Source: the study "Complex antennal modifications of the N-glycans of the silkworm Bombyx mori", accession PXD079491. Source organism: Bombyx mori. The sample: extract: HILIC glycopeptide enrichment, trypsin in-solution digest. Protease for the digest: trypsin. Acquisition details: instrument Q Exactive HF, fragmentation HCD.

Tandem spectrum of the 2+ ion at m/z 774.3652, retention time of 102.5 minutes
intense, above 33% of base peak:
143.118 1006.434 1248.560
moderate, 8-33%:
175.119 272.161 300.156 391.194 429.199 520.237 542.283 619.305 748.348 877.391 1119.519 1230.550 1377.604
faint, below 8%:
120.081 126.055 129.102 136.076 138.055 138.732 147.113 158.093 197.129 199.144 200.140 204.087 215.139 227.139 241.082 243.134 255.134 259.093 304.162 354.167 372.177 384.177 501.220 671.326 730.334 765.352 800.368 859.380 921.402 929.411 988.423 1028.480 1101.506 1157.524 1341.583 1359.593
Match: [Carbamidomethyl]-IEELEEEVESER (confidence 80%)
Assignments:
175.119  y1
304.162  y2
391.194  y3
520.237  y4
619.305  y5
748.348  y6
877.391  y7
1006.434  y8
1119.519  y9
1248.560  y10
1377.604  y11
300.156  b2
429.199  b3
542.283  b4
671.326  b5
800.368  b6
929.411  b7
1028.480  b8
1157.524  b9
158.093  y1-17
730.334  y6-18
859.380  y7-18
988.423  y8-18
1101.506  y9-18
1230.550  y10-18
1359.593  y11-18
143.118  a1
272.161  a2
765.352  precursor-18^2+
215.139  int(EL-28)
241.082  int(EE-18)
243.134  int(EL)
259.093  int(EE)
354.167  int(EEL-18)
372.177  int(EEL)
501.220  int(EELE)